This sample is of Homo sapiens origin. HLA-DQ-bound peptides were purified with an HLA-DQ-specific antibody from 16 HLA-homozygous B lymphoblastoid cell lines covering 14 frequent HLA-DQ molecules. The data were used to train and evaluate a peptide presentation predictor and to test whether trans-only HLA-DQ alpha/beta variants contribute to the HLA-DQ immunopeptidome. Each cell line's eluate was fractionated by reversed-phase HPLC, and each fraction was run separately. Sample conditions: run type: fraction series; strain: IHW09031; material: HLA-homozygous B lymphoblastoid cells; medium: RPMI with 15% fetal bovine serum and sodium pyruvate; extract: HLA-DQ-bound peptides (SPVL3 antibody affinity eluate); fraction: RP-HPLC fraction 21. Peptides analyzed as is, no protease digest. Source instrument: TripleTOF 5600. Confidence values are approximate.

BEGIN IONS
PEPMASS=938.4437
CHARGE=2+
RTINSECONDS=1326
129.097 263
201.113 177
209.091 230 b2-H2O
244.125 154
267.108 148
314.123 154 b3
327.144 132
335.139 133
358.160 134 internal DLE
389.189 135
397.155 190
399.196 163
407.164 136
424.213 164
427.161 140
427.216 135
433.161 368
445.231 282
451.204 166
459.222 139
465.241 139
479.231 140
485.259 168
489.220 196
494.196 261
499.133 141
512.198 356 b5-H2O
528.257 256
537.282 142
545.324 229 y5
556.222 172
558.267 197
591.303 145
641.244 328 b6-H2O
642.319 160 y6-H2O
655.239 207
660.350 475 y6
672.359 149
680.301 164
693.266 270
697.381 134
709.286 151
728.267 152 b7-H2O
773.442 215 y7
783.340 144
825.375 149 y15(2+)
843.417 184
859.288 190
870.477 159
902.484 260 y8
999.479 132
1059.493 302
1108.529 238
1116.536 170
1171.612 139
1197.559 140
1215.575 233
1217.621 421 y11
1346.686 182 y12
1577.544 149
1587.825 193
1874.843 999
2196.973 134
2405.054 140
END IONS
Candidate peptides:
  EPSSEESDLEIDKEGVI - 99%
PTMs: none
Chemical formula: C78H126N18O35
Calculated mass: 1874.8633 Da
Precursor error: +5.1 ppm
Intensity explained: 26%
Bond coverage: 8 of 16
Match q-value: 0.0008
Observed mass: 1874.873 Da
Stretches of unproven order: E1-P2, S4-E5, S7-L9, K13-I17